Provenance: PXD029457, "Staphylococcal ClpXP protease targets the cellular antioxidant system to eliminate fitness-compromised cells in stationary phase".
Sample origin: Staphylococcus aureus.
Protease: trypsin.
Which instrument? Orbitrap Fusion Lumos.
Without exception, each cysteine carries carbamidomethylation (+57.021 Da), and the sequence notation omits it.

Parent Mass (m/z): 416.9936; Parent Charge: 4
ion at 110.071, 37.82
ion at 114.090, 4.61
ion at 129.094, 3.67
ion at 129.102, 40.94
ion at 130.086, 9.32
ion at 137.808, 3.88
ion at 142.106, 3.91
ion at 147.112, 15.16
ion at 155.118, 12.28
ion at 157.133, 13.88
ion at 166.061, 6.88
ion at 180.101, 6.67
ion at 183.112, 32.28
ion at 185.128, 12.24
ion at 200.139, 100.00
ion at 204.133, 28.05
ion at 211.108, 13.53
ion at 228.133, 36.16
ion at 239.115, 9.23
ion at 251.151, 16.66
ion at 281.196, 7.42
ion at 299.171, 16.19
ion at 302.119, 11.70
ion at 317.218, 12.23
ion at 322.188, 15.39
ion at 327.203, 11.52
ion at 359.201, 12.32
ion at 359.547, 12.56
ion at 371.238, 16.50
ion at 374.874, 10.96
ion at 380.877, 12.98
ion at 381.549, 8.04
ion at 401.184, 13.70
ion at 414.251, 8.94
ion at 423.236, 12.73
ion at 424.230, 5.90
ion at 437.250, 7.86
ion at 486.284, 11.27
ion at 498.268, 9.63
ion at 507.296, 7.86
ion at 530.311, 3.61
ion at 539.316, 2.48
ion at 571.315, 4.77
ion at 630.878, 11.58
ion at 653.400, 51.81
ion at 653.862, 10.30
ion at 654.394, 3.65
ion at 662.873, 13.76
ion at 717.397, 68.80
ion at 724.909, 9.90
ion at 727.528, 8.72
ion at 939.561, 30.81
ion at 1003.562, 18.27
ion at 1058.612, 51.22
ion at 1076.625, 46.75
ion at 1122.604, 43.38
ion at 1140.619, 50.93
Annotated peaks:
y1 147.112
y2 204.133
y3 317.218
y7 717.397
y7++ 359.201
y10 1003.562
y11 1140.619
y11+++ 380.877
y13++ 662.873
b2 228.133
y1-H2O 129.102
y1-NH3 130.086
y7-CH4SO 653.400
y7-CH4SO++ 327.203
y10-CH4SO 939.561
y11-CH4SO 1076.625
y11-H2O 1122.604
y13-CH4SO++ 630.878
y13-H2O++ 653.862
b2-NH3 211.108
a2 200.139
int. IA-CO 157.133
int. IA 185.128
int. HT 239.115
int. IH 251.151
int. NIA 299.171
int. PGM(+15.99) 302.119
int. AIH 322.188
int. PGM(+15.99)V 401.184
int. AIHT 423.236
int. HTGK 424.230
Imm-H 110.071
Best hit: INIAIHTGKPGM(+15.99)VIGK [confident]
Formula: C74H129N21O20S
Calculated mass: 1663.9443 Da
Explained intensity: 76%
Backbone bonds with an ion: 8 of 15
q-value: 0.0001
Protein match: Small ribosomal subunit protein uS3 (rpsC, P66552)
Position in protein: 63-78
Organism: Staphylococcus aureus
Order not fixed by the main ion series: I1-N2, A4-I5, T7-K9, P10-V13